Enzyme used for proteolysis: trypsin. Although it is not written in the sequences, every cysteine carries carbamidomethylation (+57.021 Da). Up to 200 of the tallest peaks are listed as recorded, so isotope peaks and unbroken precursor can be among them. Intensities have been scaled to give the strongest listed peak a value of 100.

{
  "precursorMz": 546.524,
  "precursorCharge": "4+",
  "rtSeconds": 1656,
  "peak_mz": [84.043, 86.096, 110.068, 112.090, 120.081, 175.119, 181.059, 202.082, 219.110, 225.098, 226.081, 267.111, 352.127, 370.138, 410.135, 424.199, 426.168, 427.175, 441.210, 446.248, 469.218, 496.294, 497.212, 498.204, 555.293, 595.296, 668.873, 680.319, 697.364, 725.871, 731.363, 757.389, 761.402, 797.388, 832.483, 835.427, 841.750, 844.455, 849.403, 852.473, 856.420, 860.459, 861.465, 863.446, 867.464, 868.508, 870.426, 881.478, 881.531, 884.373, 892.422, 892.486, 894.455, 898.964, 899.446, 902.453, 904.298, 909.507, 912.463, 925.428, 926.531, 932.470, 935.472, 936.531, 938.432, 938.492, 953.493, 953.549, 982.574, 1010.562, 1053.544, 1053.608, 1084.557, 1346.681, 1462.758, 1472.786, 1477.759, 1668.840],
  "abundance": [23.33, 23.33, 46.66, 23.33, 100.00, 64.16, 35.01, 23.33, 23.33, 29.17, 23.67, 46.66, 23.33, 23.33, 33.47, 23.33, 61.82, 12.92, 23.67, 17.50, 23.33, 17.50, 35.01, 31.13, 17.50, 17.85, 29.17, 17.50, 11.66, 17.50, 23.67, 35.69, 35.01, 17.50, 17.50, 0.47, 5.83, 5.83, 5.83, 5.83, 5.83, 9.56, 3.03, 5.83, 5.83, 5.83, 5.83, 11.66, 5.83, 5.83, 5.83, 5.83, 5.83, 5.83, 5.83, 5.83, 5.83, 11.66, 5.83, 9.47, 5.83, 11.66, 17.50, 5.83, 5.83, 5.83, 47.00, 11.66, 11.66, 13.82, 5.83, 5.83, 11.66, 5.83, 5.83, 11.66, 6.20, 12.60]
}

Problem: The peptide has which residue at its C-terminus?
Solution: R (arginine).

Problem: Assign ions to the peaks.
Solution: 175.119 is y1, 441.210 is y3, 757.389 is y7, 856.420 is y8, 953.493 is y9, 555.293 is y10++, 668.873 is y12++, 446.248 is y12+++, 725.871 is y13++, 761.402 is y14++, 1668.840 is y15, 870.426 is y16++, 898.964 is y17++, 424.199 is y3-NH3, 595.296 is y5-H2O, 935.472 is y9-H2O, 225.098 is b2-H2O, 226.081 is b2-NH3, 370.138 is b4-NH3, 426.168 is b5-H2O, 497.212 is b6-H2O, 498.204 is b6-NH3, 863.446 is b18-NH3++, 202.082 is int(NS), 219.110 is int(AF), 267.111 is int(HE), 84.043 is immonium E-H2O, 86.096 is immonium L/I, 110.068 is immonium H, 112.090 is immonium R-NH3, 120.081 is immonium F, 427.175 is b5-H2O iso1

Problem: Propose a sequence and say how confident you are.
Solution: QNSGGAFANINRPVSGATHER (confidence 0.99)

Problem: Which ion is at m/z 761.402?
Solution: The peak at m/z 761.402 comes from y14++, that is, the last 14 residues (ANINRPVSGATHER), charge 2+.

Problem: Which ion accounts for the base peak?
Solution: It is immonium F at m/z 120.081: the immonium ion of phenylalanine.

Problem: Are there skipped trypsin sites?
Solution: None.

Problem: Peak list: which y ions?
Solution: y1, y3, y7, y8, y9, y10, y12, y13, y14, y15, y16 and y17.